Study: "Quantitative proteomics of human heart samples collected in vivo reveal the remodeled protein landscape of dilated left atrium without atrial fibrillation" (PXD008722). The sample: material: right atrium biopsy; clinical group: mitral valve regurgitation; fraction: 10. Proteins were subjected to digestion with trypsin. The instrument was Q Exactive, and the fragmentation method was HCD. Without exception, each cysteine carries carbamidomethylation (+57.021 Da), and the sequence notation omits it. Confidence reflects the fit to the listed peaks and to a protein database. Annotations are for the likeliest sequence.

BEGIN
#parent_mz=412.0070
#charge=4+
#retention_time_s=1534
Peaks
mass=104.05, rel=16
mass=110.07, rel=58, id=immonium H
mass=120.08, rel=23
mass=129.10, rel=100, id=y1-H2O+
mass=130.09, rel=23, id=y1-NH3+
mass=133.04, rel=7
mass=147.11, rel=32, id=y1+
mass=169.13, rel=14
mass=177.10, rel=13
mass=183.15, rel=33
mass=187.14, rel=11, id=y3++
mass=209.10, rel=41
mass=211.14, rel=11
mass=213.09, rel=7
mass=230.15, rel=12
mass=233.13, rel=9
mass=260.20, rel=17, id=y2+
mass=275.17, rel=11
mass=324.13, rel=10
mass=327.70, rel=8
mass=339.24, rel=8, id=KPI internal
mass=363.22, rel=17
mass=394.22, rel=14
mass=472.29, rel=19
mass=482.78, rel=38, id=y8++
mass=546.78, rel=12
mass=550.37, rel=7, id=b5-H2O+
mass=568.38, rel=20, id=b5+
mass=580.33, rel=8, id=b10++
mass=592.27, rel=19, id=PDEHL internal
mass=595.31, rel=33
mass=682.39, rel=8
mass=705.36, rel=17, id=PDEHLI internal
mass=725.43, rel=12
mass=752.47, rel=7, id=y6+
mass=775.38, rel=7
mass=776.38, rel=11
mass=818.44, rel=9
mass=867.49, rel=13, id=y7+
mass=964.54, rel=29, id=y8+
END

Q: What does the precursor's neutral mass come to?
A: Take the m/z, subtract 1.00728, multiply what remains by 4, and you get 1643.999 Da.

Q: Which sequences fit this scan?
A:
* ITKKPIPDEHLILK (prob. 0.99)

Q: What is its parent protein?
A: Protein transport protein Sec31A (SEC31A, O94979), residues 1107 to 1120.